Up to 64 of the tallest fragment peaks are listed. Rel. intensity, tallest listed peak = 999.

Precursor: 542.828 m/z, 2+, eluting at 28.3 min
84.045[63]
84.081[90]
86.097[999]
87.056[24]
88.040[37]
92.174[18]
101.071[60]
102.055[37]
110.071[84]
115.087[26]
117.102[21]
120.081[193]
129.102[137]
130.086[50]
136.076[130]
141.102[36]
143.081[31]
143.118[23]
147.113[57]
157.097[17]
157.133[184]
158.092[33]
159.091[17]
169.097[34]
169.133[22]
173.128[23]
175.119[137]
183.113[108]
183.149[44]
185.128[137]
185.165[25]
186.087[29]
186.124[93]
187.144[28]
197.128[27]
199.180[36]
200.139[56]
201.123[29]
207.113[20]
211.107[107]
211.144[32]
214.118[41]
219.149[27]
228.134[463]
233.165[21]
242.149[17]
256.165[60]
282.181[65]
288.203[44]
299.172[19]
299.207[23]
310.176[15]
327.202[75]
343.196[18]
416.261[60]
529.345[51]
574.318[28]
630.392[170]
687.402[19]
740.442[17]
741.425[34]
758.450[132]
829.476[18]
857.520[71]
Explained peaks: 175.119 = y1 | 288.203 = y2 | 416.261 = y3 | 529.345 = y4 | 630.392 = y5 | 758.450 = y6 | 857.520 = y7 | 228.134 = b2 | 327.202 = b3 | 158.092 = y1-17 | 740.442 = y6-18 | 741.425 = y6-17 | 211.107 = b2-17 | 310.176 = b3-17 | 200.139 = a2 | 299.207 = a3 | 186.124 = int(NV-28) | 214.118 = int(NV) | 242.149 = int(IQ) | 343.196 = int(QTI) | 84.045 = immonium Q-17 | 86.097 = immonium L/I | 87.056 = immonium N | 101.071 = immonium Q
Best hit: LNVQTIQLR (very high, 99%)
Formula: C47H85N15O14; Theoretical neutral mass: 1083.6400 Da; Explained intensity: 58%; Cleavages seen: 7 of 8; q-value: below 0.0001; Stretches of unproven order: L1-N2
Likely interfering peptide: ALAAALGQIEK, charge 2, m/z 542.82; its peaks: 147.113 = y1 | 185.128 = b2 | 256.165 = b3 | 574.318 = y5 | 687.402 = y6 | 829.476 = y8

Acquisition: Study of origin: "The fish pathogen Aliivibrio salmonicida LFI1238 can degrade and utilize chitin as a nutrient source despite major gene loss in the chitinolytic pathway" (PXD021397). Biological source: Aliivibrio salmonicida LFI1238. Sample conditions: strain: LFI1238; medium: minimal medium with 1% beta-chitin as sole carbon source; time: mid-exponential phase. Peptides were generated by digestion with trypsin. Fragment spectra were generated by HCD and measured on Q Exactive.